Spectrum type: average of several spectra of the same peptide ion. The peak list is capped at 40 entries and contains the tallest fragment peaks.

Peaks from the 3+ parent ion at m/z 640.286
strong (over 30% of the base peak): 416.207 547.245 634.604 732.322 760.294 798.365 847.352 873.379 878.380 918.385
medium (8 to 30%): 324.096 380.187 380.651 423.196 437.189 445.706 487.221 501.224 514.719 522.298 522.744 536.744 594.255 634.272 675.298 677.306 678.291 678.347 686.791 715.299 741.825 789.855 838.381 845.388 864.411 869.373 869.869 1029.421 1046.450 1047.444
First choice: YC[+57.0215]LEHGIQADGQMPGDK
Confidence in the match: 99%
Alternative assignments: none close
Modifications: carbamidomethylation on C2; Chemical formula: C80H123N23O28S2; Share of listed intensity explained: 87%; Order not shown by the fragments: H5-G6, P14-K17
Peak identities: {"b2": 324.096, "internal LEH": 380.187, "b6++": 380.651, "y4": 416.207, "b8++": 501.224, "y10-H2O++": 514.719, "b9++": 536.744, "y5": 547.245, "b10++": 594.255, "precursor-H2O+++": 634.272, "precursor-NH3+++": 634.604, "y6": 675.298, "y13++": 677.306, "b12++": 686.791, "y7-NH3": 715.299, "y7": 732.322, "y14++": 741.825, "b6": 760.294, "y15-NH3++": 789.855, "y15++": 798.365, "a7": 845.388, "y8": 847.352, "y16-H2O++": 869.373, "y16-NH3++": 869.869, "b7": 873.379, "y16++": 878.380, "y9": 918.385, "y10-NH3": 1029.421, "y10": 1046.450, "y10 M+1": 1047.444}

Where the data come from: The sample analysed here came from Zea mays. Peptides were fragmented with CID.